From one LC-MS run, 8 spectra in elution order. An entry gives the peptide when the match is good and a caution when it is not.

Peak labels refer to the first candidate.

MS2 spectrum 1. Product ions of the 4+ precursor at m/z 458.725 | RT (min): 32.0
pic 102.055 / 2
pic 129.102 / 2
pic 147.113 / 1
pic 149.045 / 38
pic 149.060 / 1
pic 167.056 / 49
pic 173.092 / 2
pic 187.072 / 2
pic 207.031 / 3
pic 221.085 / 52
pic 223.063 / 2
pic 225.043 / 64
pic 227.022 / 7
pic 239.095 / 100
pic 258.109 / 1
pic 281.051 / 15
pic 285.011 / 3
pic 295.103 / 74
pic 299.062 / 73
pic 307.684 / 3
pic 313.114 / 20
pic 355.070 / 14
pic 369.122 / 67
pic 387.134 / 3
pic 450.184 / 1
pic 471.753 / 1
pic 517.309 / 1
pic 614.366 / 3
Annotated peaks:
- 147.113: y1 +K
- 517.309: y5
- 614.366: y6 +P
- 307.684: y6++
- 471.753: y10++
- 129.102: y1-H2O
- 173.092: a2
- 102.055: immonium E
Putative peptide: AEKVDM(ox)EAAGEAPANKGK [60%] / none of these [40%]
Measured neutral mass: 1830.871 Da

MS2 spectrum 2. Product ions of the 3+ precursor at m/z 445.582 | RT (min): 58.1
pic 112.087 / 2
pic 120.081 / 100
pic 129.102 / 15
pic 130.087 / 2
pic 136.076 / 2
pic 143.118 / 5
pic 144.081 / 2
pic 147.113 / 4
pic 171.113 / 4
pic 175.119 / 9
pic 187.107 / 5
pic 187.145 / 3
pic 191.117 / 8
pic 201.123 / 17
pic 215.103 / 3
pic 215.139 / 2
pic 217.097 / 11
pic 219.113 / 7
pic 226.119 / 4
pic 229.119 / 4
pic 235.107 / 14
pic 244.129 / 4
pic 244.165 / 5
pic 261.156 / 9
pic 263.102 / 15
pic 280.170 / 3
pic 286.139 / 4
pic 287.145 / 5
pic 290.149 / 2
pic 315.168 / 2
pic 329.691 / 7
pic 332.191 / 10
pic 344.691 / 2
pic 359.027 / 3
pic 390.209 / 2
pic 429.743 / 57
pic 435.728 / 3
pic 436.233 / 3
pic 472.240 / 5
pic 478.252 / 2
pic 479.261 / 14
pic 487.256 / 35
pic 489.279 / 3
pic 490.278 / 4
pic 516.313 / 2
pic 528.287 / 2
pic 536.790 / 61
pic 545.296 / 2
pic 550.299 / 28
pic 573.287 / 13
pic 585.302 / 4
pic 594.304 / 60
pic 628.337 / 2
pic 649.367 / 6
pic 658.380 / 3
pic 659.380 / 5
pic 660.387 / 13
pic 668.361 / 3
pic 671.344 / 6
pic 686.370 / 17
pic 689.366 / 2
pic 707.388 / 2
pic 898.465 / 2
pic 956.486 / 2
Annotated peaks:
- 147.113: y1 +K
- 261.156: y2 +N
- 332.191: y3 +A
- 479.261: y4 +F
- 550.299: y5 +A
- 649.367: y6 +V
- 215.139: b2 +LT
- 573.287: b5 +KDD
- 287.145: b5++
- 686.370: b6 +I
- 129.102: y1-H2O
- 130.087: y1-NH3
- 244.129: y2-NH3
- 315.168: y3-NH3
- 668.361: b6-H2O
- 187.145: a2
- 545.296: a5
- 658.380: a6
- 290.149: AFA internal
- 472.240: KDDI internal
- 120.081: immonium F
Putative peptide: LTKDDIVAFANK [99%]
Backbone bonds with an ion: 8 of 11; Measured neutral mass: 1333.724 Da

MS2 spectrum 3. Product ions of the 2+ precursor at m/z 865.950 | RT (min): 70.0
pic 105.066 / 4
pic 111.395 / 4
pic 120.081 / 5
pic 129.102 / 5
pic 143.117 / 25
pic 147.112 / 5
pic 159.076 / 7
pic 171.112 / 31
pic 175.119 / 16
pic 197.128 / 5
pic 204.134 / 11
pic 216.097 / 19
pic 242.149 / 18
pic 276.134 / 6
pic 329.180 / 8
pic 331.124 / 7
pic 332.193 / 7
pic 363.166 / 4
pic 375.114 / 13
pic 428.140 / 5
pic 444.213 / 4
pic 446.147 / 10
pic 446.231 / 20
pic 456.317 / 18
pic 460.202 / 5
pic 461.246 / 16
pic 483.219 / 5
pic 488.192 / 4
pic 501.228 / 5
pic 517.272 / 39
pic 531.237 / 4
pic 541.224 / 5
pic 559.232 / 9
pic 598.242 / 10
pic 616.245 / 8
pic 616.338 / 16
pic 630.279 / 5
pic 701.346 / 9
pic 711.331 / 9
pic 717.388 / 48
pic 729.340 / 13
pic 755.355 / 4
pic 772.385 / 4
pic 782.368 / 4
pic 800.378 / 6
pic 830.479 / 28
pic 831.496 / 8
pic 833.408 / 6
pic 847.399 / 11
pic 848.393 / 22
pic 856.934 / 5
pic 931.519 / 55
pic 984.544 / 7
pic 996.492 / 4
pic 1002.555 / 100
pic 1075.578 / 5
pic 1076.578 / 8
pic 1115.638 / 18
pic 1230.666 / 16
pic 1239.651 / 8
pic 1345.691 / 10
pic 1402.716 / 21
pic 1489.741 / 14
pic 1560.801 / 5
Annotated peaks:
- 147.112: y1 +K
- 204.134: y2 +G
- 332.193: y3 +Q
- 446.231: y4 +N
- 517.272: y5 +A
- 616.338: y6 +V
- 717.388: y7 +T
- 931.519: y9 +TL
- 1002.555: y10 +A
- 1115.638: y11 +I
- 1230.666: y12 +D
- 1345.691: y13 +D
- 1402.716: y14 +G
- 1489.741: y15 +S
- 171.112: b2 +GL
- 242.149: b3 +A
- 329.180: b4 +S
- 501.228: b6 +GD
- 729.340: b8 +DI
- 800.378: b9 +A
- 129.102: y1-H2O
- 984.544: y10-H2O
- 772.385: y16-NH3++
- 483.219: b6-H2O
- 598.242: b7-H2O
- 711.331: b8-H2O
- 782.368: b9-H2O
- 996.492: b11-H2O
- 143.117: a2
- 701.346: a8
- 159.076: AS internal
- 331.124: ASGD internal
- 375.114: SGDD internal
Putative peptide: GLASGDDIATLTVANQGK [99%]
Backbone bonds with an ion: 15 of 17; Measured neutral mass: 1729.885 Da
Probable co-eluting peptide: SQFQYSSAM(ox)QVPVLK, 2+, precursor 864.93. Ions: b2 216.097, b3 363.166, y4 456.317, y7 830.479, y10 1075.578

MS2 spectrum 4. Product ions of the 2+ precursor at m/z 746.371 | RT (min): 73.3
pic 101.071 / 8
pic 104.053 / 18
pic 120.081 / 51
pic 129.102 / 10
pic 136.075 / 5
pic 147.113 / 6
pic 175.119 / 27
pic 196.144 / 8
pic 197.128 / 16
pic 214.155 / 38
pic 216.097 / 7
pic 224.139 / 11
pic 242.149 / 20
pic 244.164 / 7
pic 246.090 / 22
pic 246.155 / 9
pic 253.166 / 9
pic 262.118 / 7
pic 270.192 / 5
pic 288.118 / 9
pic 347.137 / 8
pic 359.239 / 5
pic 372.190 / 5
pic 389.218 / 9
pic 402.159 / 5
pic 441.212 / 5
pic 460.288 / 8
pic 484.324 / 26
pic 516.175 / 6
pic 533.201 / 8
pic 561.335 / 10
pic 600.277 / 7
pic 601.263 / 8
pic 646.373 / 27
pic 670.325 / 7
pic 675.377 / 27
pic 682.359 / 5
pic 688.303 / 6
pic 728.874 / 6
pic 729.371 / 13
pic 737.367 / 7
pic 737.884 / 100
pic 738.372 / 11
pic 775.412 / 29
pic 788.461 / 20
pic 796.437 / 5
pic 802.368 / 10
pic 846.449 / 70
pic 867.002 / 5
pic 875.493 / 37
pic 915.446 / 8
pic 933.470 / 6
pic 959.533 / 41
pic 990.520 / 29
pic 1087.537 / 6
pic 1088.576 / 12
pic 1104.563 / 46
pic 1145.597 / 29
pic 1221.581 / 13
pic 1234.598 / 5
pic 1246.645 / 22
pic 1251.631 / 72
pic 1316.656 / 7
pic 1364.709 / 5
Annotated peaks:
- 175.119: y1 +R
- 646.373: y6
- 775.412: y7 +E
- 846.449: y8 +A
- 959.533: y9 +I
- 1088.576: y10 +E
- 1145.597: y11 +G
- 1246.645: y12 +T
- 246.090: b2 +MN
- 347.137: b3 +T
- 533.201: b5 +GE
- 270.192: y2-H2O
- 516.175: b5-NH3
- 737.367: p-H2O++
- 288.118: TGE internal
- 402.159: NTGE internal
- 104.053: immonium M
Putative peptide: MNTGEIAEGAMVLR [99%]
Backbone bonds with an ion: 8 of 13; Measured neutral mass: 1490.727 Da
Probable co-eluting peptide: QLFNDSLNTTLAR, 2+, precursor 746.89. Ions: b2 242.149, y2 246.155, y3 359.239, b3 389.218, y4 460.288, y5 561.335, y6 675.377, y7 788.461, y8 875.493, y9 990.520, y10 1104.563, y11 1251.631, y12 1364.709

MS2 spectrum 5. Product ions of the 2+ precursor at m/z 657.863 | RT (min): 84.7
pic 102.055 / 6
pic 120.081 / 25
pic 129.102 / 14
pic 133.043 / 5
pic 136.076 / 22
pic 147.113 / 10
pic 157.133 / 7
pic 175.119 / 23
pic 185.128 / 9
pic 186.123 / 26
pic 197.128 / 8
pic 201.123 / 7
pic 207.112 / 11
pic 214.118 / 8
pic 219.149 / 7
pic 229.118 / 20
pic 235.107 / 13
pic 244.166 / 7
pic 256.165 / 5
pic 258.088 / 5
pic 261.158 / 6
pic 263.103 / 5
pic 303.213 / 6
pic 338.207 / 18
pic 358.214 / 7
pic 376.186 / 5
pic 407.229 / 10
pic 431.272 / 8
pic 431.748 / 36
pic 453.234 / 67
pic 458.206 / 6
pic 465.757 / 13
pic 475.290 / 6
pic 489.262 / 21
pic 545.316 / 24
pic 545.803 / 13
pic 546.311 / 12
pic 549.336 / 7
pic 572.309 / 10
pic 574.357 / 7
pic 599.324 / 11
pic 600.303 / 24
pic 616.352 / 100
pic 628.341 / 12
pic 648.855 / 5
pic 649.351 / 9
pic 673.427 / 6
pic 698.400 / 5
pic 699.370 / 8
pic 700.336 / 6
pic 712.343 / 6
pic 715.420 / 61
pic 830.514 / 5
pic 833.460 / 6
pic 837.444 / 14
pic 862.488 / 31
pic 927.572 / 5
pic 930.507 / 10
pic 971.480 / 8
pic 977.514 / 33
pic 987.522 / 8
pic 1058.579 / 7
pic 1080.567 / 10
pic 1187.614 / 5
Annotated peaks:
- 175.119: y1 +R
- 303.213: y2 +K
- 431.272: y3 +Q
- 545.316: y4 +N
- 616.352: y5 +A
- 715.420: y6 +V
- 358.214: y6++
- 862.488: y7 +F
- 431.748: y7++
- 977.514: y8 +D
- 489.262: y8++
- 545.803: y9++ +L
- 338.207: b3 +(pyro)-QLL
- 453.234: b4 +D
- 600.303: b5 +F
- 699.370: b6 +V
- 599.324: y5-NH3
- 698.400: y6-NH3
- 207.112: b2-H2O
- 197.128: a2
- 572.309: a5
- 648.855: p-H2O++
- 649.351: p-NH3++
- 201.123: LD-CO internal
- 229.118: LD internal
- 235.107: DF-CO internal
- 263.103: DF internal
- 376.186: LDF internal
- 120.081: immonium F
Putative peptide: (pyro)-QLLDFVANQKR [99%]
Backbone bonds with an ion: 9 of 10; Measured neutral mass: 1313.711 Da
Probable co-eluting peptide: NVPC(cam)TVIEAGPC(cam)VVTQVK, 3+, precursor 657.67. Ions: y1 147.113, b2 214.118, y4 475.290, y5 574.357, y6 673.427, y8 930.507, y9 987.522, y11 1187.614

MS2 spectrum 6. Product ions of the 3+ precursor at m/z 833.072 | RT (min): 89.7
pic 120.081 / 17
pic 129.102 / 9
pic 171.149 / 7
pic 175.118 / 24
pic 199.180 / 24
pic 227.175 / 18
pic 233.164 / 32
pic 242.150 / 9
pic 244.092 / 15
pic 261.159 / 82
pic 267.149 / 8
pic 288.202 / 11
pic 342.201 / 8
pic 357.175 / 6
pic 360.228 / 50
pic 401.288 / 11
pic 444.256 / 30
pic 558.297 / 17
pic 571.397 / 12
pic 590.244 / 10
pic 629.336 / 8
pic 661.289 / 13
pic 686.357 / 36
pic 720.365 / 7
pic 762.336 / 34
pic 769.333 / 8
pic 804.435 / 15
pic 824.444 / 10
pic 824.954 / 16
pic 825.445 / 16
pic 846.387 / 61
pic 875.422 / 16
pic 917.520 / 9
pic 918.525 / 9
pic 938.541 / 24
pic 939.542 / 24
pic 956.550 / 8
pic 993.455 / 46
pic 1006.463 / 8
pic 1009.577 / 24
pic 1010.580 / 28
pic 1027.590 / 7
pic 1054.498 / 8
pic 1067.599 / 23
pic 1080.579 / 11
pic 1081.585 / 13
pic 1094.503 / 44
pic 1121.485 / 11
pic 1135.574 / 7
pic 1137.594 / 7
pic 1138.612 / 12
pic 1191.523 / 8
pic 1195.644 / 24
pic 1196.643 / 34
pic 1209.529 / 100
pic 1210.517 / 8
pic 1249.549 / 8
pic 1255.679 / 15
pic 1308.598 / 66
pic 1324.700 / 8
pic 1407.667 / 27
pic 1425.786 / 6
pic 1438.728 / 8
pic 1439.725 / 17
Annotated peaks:
- 175.118: y1 +R
- 590.244: y5
- 661.289: y6 +A
- 762.336: y7 +T
- 875.422: y8 +I
- 1006.463: y9 +M
- 1121.485: y10 +D
- 1249.549: y11 +Q
- 1135.574: b11
- 267.149: a2
- 120.081: immonium F
Putative peptide: FFATKPAEAATLQDMITAANDDR [90%]
Backbone bonds with an ion: 9 of 22; Measured neutral mass: 2496.194 Da
Probable co-eluting peptide: IAGETLYIYAPLANR, 2+, precursor 832.95. Ions: b3 242.150, y7 804.435, y8 917.520, y9 1080.579

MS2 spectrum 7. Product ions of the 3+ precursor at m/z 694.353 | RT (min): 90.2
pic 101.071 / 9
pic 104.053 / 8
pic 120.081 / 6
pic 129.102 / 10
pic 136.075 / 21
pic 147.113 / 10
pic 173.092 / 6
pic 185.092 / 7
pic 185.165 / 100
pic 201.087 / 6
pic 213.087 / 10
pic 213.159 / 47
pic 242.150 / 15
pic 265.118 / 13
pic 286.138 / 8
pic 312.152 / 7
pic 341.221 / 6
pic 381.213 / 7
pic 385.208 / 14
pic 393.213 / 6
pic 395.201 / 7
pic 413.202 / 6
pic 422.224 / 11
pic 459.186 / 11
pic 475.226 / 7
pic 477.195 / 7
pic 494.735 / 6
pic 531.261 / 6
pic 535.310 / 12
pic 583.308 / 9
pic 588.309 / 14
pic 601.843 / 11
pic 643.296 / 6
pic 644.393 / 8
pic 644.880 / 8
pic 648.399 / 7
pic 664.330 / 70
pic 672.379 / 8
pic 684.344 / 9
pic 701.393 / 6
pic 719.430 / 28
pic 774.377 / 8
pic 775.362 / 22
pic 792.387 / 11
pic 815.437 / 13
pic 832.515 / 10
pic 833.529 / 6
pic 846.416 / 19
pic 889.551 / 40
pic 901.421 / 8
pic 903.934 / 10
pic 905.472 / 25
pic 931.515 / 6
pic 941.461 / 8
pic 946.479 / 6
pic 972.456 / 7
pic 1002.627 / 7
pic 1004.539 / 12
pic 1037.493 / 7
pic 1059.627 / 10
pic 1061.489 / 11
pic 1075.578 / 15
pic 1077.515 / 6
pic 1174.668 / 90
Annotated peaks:
- 147.113: y1 +K
- 381.213: y3 +YA
- 664.330: y6 +PAD
- 792.387: y7 +Q
- 905.472: y8 +L
- 1004.539: y9 +V
- 1075.578: y10 +A
- 1077.515: b10
- 129.102: y1-H2O
- 774.377: y7-H2O
- 775.362: y7-NH3
- 477.195: b4-H2O
- 265.118: a2
- 341.221: VLQ internal
- 413.202: TPDV internal
- 583.308: PDVTVA internal
- 101.071: immonium Q
- 136.075: immonium Y
Putative peptide: EYTTPDVTVAVLQPADYAK [90%]
Backbone bonds with an ion: 7 of 18; Measured neutral mass: 2080.037 Da
Probable co-eluting peptide: AEADKTVEQYMNLIDNAR, 3+, precursor 694.34. Ions: b2 201.087, y4 475.226, y5 588.309, y6 701.393, y7 815.437, y8 946.479, b9 972.456

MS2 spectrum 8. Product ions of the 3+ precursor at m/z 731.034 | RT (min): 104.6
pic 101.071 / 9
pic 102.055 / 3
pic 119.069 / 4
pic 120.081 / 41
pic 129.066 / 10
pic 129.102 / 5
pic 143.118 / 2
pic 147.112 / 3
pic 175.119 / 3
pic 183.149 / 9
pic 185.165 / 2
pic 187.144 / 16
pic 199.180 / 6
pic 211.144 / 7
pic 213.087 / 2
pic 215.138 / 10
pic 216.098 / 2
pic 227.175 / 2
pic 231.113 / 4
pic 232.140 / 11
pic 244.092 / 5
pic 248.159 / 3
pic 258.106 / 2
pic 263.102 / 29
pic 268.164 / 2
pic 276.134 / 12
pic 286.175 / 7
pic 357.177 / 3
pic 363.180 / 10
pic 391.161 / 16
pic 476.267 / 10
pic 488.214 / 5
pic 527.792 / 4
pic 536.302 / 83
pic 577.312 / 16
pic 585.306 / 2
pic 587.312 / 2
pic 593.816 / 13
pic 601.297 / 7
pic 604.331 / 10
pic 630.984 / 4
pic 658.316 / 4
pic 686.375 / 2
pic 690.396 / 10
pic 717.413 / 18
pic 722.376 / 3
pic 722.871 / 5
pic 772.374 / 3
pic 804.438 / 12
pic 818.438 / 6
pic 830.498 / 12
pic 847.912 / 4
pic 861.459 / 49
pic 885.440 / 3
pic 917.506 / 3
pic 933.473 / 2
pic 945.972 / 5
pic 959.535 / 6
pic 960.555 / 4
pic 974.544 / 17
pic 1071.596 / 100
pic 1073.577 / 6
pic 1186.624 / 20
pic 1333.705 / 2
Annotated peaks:
- 147.112: y1 +K
- 248.159: y2 +T
- 476.267: y4 +DL
- 604.331: y5 +Q
- 717.413: y6 +I
- 830.498: y7 +L
- 959.535: y8 +E
- 1073.577: y9 +N
- 215.138: b2 +TL
- 286.175: b3 +A
- 129.102: y1-H2O
- 587.312: y5-NH3
- 268.164: b3-H2O
- 187.144: a2
- 101.071: immonium Q
- 102.055: immonium E
Putative peptide: TLAMQTATDNANELIQDLTK [99%]
Backbone bonds with an ion: 10 of 19; Measured neutral mass: 2190.080 Da
Probable co-eluting peptide: GAFDPLGNLTLMGR, 2+, precursor 731.38. Ions: b2 129.066, y1 175.119, y2 232.140, b3 276.134, y3 363.180, b4 391.161, b5 488.214, y5 577.312, b6 601.297, b7 658.316, y6 690.396, y7 804.438, y8 861.459, b9 885.440, y9 974.544, y10 1071.596, y11 1186.624

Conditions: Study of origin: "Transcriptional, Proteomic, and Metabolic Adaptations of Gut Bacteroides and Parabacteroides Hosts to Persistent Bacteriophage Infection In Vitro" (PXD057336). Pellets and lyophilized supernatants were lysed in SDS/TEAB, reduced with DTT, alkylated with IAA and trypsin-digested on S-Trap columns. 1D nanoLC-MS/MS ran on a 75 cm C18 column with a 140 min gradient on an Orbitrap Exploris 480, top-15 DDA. Digestion was done with trypsin. How were the spectra acquired? On Orbitrap Exploris 480, using HCD.